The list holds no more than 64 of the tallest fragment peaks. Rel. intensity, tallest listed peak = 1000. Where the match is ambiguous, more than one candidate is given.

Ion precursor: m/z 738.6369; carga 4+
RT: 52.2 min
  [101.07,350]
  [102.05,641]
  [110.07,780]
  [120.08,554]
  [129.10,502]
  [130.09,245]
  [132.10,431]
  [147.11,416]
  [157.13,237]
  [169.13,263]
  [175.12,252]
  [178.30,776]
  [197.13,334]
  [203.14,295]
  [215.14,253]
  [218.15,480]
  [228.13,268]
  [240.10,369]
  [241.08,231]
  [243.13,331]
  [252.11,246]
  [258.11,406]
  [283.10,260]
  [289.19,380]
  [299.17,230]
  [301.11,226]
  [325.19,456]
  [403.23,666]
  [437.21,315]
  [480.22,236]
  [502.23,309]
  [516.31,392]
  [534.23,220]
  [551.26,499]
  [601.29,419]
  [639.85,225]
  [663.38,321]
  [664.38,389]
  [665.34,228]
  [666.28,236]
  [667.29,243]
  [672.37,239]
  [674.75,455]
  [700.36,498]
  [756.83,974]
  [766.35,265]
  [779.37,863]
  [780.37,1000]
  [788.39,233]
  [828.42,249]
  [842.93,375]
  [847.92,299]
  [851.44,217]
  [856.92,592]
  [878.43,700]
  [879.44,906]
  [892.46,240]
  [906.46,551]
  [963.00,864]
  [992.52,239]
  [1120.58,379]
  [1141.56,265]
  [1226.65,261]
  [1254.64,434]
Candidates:
#1 TRDEVVQQGQLPHSHVLPVQELEEAL	0.90
Modified residues: none; Calculated mass: 2950.5148 Da; Intensity explained: 32%; Cleavages seen: 12 of 25; Protein: Rhodanese domain-containing protein (O3P69_019062, A0AAW0T782); Precursor neutral mass: 2950.518 Da; Peptide ends: one end was not made by the enzyme; Residues the ladder does not order: T1-E4, Q8-Q10, P12-S14, P18-E24
Marked peaks: y1 132.10; y2 203.14; b4 502.23; b5 601.29; b6 700.36; b7 828.42; b10 1141.56; b11 1254.64; b14^2 788.39; b15^2 856.92; b16^2 906.46; b17^2 963.00; b15-18^2 847.92; a6 672.37; a11 1226.65; int. GQL 299.17; int. PVQ 325.19; imm(Q) 101.07; imm(E) 102.05; imm(H) 110.07

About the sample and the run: Sample organism: Scylla paramamosain. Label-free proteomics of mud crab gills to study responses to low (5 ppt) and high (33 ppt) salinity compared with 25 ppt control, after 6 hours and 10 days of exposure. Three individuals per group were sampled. The digesting enzyme was trypsin. The instrument was Orbitrap Fusion Lumos, and the fragmentation method was HCD.